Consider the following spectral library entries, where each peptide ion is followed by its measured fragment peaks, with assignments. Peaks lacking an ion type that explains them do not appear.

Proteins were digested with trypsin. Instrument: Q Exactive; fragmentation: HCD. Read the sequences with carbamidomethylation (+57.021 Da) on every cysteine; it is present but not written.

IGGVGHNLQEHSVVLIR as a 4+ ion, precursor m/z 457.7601
m/z 143.118 intensiteit 23.9 <a2>
m/z 171.112 intensiteit 11.5 <b2>
m/z 175.119 intensiteit 28.5 <y1>
m/z 195.088 intensiteit 10.6 <int(GH)>
m/z 288.203 intensiteit 20.1 <y2>
m/z 401.286 intensiteit 13.1 <y3>
m/z 408.199 intensiteit 8.6 <int(VGHN)>
m/z 412.263 intensiteit 12.9 <y7²⁺>
m/z 482.272 intensiteit 14.7 <y12³⁺>
m/z 500.355 intensiteit 27.1 <y4>
m/z 501.274 intensiteit 23.8 <y13³⁺>
m/z 534.305 intensiteit 11.4 <y14³⁺>
m/z 553.312 intensiteit 11.3 <y15³⁺>
m/z 572.316 intensiteit 100.0 <y16³⁺>
m/z 597.352 intensiteit 7.3 <y10²⁺>
m/z 599.424 intensiteit 27.8 <y5>
m/z 654.372 intensiteit 22.0 <y11²⁺>
m/z 686.457 intensiteit 56.2 <y6>
m/z 722.904 intensiteit 13.2 <y12²⁺>
m/z 751.413 intensiteit 25.5 <y13²⁺>
m/z 823.513 intensiteit 13.4 <y7>
m/z 952.555 intensiteit 7.3 <y8>
How sure: confident